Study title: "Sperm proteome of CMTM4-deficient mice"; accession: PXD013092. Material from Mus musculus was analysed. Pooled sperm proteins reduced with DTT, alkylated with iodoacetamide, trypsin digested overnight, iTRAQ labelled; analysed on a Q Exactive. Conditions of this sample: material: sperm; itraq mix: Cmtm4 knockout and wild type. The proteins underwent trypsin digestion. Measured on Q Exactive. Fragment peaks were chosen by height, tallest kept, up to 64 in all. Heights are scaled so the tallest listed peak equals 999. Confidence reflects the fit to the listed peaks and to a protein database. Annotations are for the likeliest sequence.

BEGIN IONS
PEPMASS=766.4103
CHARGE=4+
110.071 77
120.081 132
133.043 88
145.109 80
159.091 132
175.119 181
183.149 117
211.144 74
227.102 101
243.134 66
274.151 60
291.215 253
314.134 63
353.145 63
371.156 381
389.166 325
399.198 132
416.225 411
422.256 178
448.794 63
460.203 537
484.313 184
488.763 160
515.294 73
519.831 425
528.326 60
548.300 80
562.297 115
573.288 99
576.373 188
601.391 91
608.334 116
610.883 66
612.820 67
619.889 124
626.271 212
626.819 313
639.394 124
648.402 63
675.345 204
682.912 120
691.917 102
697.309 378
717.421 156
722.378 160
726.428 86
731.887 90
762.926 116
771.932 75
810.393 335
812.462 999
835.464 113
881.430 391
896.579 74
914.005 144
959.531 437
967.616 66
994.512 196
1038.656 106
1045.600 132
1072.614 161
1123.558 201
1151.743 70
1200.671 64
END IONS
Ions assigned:
519.831  b8^2
881.430  y7
697.309  y5
810.393  y6
626.271  y4
1123.558  y9
994.512  y8
576.373  b9^2
484.313  b7^2
175.119  y1
914.005  b17^2
619.889  b10^2
639.394  b11-H2O^2
682.912  b12-H2O^2
762.926  b13-H2O^2
1038.656  b8
691.917  b12^2
601.391  b3
133.043  imm(C(cam))
145.109  cleaved tag
771.932  b13^2
896.579  b6
1151.743  b9
610.883  b10-H2O^2
967.616  b7
448.794  b6^2
648.402  b11^2
Peptide: (+144.10)-SPK(+144.10)PVVAAISGSC(+57.02)LGGGLELAIAC(+57.02)QYR
Confidence in the match: very high
Modified residues: an iTRAQ 4-plex tag on the N-terminus, an iTRAQ 4-plex tag on K3, carbamidomethylation on C13 and carbamidomethylation on C24; Formula: C128[13C]6H224N36[15N]2O39S2; Precursor mass error: -5.7 ppm; Share of listed intensity explained: 39%; Backbone bonds with an ion: 17 of 26; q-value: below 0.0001; Taxon: Mus musculus; Observed mass: 3061.612 Da